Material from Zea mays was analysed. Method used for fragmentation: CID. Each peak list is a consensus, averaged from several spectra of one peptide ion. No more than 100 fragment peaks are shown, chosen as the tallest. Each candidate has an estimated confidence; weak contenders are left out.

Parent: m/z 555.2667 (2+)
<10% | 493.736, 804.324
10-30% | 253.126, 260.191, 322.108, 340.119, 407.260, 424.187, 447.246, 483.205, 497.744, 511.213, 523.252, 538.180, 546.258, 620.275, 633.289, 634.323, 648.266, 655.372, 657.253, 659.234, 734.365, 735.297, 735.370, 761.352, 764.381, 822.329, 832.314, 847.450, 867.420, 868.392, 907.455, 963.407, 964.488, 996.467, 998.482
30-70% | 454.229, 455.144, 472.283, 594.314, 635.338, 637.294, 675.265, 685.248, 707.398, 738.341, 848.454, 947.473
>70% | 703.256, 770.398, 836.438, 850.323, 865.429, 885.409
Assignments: 260.191: y2 | 407.260: y3 | 655.372: y5 | 770.398: y6 | 907.455: y7 | 454.229: y7(2+) | 497.744: y8(2+) | 340.119: b3 | 455.144: b4 | 703.256: b6 | 850.323: b7 | 963.407: b8 | 322.108: b3-H2O | 538.180: b5-H2O | 685.248: b6-H2O | 832.314: b7-H2O | 675.265: a6 | 822.329: a7 | 546.258: precursor-H2O(2+) | 511.213: int DTFF
Peptide matches:
* DSHDTFFLK (99%)
Calculated mass: 1108.5189 Da; Backbone bonds with an ion: 7 of 8; Order not fixed by the main ion series: T5-F6